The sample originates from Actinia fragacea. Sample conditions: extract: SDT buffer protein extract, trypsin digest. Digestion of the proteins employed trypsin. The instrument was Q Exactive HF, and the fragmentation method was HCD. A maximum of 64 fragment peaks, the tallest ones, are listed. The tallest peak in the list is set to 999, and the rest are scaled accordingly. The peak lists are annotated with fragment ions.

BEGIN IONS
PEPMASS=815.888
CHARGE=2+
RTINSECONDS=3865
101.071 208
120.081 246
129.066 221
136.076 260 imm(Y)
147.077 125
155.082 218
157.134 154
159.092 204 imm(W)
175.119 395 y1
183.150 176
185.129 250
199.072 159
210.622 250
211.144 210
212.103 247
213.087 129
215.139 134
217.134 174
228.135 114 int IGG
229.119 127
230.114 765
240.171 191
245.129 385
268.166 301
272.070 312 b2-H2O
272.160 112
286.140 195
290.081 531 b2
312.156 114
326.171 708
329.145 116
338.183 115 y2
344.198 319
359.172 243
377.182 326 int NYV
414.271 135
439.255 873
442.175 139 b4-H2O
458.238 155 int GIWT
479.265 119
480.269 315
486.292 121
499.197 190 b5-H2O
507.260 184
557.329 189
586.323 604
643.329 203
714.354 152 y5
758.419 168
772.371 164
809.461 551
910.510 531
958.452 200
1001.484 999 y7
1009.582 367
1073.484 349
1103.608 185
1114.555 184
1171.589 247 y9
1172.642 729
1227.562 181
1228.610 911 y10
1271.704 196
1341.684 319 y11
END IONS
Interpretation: EC[+57.0215]IGGIWTNYVYR (99%)
PTMs: carbamidomethylation on C2
Chemical formula: C74H107N19O21S
Theoretical neutral mass: 1629.7610 Da
Cleavages seen: 7 of 12
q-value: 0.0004
Neutral mass: 1629.761 Da
Termini: one end was not made by the enzyme
Residues whose order the peaks leave open: E1-C2, G5-I6, W7-T8, N9-V11